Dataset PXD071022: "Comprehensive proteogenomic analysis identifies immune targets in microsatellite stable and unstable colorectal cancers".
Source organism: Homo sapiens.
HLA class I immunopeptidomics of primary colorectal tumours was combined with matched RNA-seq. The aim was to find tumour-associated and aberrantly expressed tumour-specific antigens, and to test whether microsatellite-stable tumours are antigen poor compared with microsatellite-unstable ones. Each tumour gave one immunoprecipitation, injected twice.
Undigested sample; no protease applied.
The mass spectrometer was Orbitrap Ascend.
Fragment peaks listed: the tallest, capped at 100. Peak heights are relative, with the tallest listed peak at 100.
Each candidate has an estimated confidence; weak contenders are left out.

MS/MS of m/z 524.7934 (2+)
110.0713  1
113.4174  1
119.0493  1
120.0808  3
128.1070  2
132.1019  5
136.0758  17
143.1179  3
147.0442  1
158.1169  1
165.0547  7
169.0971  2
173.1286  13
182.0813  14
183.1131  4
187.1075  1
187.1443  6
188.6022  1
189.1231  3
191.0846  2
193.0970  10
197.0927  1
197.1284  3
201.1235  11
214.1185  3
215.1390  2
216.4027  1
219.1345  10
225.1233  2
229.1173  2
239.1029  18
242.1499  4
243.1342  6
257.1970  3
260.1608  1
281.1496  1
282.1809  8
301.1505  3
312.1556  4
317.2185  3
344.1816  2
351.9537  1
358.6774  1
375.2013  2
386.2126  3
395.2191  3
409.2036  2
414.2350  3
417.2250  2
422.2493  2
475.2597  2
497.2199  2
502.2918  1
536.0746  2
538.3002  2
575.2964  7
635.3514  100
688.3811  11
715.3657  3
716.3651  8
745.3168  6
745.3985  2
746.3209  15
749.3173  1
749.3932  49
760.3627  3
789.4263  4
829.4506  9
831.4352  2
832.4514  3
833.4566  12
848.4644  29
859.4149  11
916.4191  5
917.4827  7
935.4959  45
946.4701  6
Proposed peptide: ISVNPYRSL [99%]
Modifications: none; Molecular formula: C47H77N13O14; Calculated mass: 1047.5713 Da; Error: +0.9 ppm; Cleavages seen: 7 of 8; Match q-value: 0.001; Protein match: Unconventional myosin-Ib (MYO1B, O43795); Residues: 53-61; Precursor neutral mass: 1047.572 Da
Interpreted peaks:
m/z 132.10: y1
m/z 136.08: imm Y
m/z 169.10: SV-H2O internal
m/z 173.13: a2
m/z 183.11: b2-H2O
m/z 187.11: SV internal
m/z 201.12: b2
m/z 214.12: VN internal
m/z 219.13: y2
m/z 282.18: b3-H2O
m/z 301.15: SVN internal
m/z 375.20: y6++
m/z 414.24: b4
m/z 417.23: PYR internal
m/z 538.30: y4
m/z 635.35: y5
m/z 749.39: y6
m/z 831.44: y7-NH3
m/z 848.46: y7
m/z 917.48: b8
m/z 935.50: y8